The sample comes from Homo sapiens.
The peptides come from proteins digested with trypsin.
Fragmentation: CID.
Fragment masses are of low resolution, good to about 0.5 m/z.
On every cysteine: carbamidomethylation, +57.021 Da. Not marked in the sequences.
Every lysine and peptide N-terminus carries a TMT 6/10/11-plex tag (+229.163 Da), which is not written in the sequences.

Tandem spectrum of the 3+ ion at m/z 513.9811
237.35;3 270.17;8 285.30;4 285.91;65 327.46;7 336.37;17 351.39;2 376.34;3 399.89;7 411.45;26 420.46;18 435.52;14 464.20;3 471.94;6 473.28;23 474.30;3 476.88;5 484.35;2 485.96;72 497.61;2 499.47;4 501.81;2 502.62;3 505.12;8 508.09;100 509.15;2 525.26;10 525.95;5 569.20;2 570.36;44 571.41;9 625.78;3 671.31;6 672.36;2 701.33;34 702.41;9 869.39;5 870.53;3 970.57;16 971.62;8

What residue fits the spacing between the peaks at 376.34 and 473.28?
A residue mass of 97.05, that of proline (P), matches the observed gap of 96.94.

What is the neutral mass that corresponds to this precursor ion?
1538.921 Da, found by subtracting 1.00728 from the m/z and multiplying the difference by 3.

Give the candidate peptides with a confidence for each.
ATLWPATPPK, 98%

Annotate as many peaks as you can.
[(285.91, "y3++"), (336.37, "y4++"), (376.34, "y1"), (399.89, "b5++"), (411.45, "y6-H2O++"), (420.46, "y6++"), (435.52, "b6++"), (473.28, "y2"), (474.30, "y2 isotope"), (476.88, "b7-H2O++"), (485.96, "b7++"), (508.09, "p-H2O+++"), (525.26, "b8-H2O++"), (570.36, "y3"), (571.41, "y3 isotope"), (671.31, "y4"), (672.36, "y4 isotope"), (701.33, "b4"), (702.41, "b4 isotope"), (869.39, "b6"), (870.53, "b6 isotope"), (970.57, "b7"), (971.62, "b7 isotope")]

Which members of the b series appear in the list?
b4, b5, b6 and b7.

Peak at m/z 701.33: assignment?
m/z 701.33 represents b4, namely the first 4 residues (ATLW), charge 1+.

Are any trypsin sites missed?
None were missed.

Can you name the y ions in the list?
y1, y2, y3, y4 and y6.